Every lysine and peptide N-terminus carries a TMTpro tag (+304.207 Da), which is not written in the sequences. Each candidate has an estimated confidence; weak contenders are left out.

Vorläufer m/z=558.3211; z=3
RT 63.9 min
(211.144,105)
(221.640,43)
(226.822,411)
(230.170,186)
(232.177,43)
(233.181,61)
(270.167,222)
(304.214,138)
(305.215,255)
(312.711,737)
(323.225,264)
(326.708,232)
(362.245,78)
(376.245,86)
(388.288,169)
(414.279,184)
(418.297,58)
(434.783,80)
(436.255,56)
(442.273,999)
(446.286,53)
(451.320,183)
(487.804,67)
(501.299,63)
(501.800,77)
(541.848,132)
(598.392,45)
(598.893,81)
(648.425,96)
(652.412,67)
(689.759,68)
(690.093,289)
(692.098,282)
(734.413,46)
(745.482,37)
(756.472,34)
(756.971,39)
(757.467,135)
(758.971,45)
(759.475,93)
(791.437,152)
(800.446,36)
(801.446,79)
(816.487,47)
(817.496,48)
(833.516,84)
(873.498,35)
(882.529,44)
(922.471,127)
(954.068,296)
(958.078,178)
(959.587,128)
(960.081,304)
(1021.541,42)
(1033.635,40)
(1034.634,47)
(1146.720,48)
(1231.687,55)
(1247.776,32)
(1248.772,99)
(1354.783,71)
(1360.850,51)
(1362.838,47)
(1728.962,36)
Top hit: HPLVMGN(-17.03)WK
Chance of being right: 0.70
Labelled peaks:
b1 2+	221.640
b2 2+	270.167
cleaved tag	305.215
b3 2+	326.708
b4 2+	376.245
a1	414.279
b1	442.273
y1	451.320
b3	652.412
y3	734.413
y4	791.437
b5	882.529
y5	922.471
y6	1021.541
y8	1231.687

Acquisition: Digestion protease: trypsin. Mass spectrometer: Orbitrap Fusion Lumos.